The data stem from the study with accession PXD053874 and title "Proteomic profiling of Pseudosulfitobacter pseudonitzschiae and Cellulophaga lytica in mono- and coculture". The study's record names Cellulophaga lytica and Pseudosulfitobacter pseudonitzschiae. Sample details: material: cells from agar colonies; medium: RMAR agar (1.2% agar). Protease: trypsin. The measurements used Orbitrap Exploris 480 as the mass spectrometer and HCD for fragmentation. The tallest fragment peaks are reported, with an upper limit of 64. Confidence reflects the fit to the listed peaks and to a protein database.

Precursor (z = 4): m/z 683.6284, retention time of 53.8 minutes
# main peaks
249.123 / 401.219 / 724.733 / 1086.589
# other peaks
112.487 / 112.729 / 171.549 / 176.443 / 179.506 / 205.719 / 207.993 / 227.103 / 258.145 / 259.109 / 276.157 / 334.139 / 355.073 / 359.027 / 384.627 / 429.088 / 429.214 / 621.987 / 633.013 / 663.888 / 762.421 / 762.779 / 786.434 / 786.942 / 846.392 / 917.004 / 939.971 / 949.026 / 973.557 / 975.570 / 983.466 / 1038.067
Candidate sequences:
#1 EFGLIPEIIGRLPVLTHMNPLDEK [90%]
Precursor mass error: +2.4 ppm
Matched intensity: 62%
Protein: ATP-dependent Clp protease ATP-binding subunit ClpX (clpX, F0RD58)
Position in protein: 290-313
Species: Cellulophaga lytica
Measured neutral mass: 2730.484 Da
Residues the ladder does not order: E1-G3, I9-T16, M18-D22, E23-K24
Ions assigned: 276.157 = y2, 846.392 = y7, 983.466 = y8, 917.004 = y16 2+, 973.557 = y17 2+, 1038.067 = y18 2+, 1086.589 = y19 2+, 724.733 = y19 3+, 762.421 = y20 3+, 334.139 = b3, 258.145 = y2-H2O, 259.109 = b2-H2O, 429.214 = b4-H2O, 249.123 = a2, 227.103 = int. PE